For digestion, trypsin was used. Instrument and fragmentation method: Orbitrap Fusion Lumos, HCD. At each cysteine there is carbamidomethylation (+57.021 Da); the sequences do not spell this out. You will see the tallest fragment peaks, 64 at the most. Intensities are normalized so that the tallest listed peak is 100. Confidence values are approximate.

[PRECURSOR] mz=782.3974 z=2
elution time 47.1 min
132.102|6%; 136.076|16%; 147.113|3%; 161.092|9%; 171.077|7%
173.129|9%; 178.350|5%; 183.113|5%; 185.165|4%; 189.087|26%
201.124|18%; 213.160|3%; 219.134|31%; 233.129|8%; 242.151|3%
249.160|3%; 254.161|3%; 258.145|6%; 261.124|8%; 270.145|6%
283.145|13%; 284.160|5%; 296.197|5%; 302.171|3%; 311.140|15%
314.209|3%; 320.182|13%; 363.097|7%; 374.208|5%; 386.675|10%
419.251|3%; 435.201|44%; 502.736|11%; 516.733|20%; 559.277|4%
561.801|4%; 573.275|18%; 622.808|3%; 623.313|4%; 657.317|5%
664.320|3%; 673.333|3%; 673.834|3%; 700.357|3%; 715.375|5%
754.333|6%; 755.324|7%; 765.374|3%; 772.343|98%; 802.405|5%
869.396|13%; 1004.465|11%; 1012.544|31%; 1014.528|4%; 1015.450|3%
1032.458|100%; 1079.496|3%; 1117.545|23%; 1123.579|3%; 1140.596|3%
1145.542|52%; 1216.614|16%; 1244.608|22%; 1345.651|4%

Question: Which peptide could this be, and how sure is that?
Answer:
1. RPASNMDPYIVTSL: 0.99

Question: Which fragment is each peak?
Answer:
132.102  y1
136.076  immonium Y
161.092  internal-TS-CO
171.077  internal-TS-H2O
185.165  internal-IV-CO
189.087  internal-TS
201.124  y2-H2O
213.160  internal-IV
219.134  y2
233.129  internal-PY-CO
254.161  b2
261.124  internal-PY
296.197  internal-IVT-H2O
302.171  y3-H2O
314.209  internal-IVT
320.182  y3
374.208  internal-PYI
386.675  b7 2+
419.251  y4
435.201  b8 2+
516.733  b9 2+
573.275  b10 2+
622.808  b11 2+
623.313  b11 2+ isotope
657.317  b6
673.333  b12 2+
673.834  b12 2+ isotope
754.333  b7-H2O
772.343  b7
869.396  b8
1004.465  a9
1032.458  b9
1117.545  a10
1145.542  b10
1216.614  a11
1244.608  b11
1345.651  b12

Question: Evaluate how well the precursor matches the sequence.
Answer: Referenced to the computed m/z of 782.3954, the error is +2.5 ppm.

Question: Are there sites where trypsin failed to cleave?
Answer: It has none.

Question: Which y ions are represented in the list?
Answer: y1, y2, y3 and y4.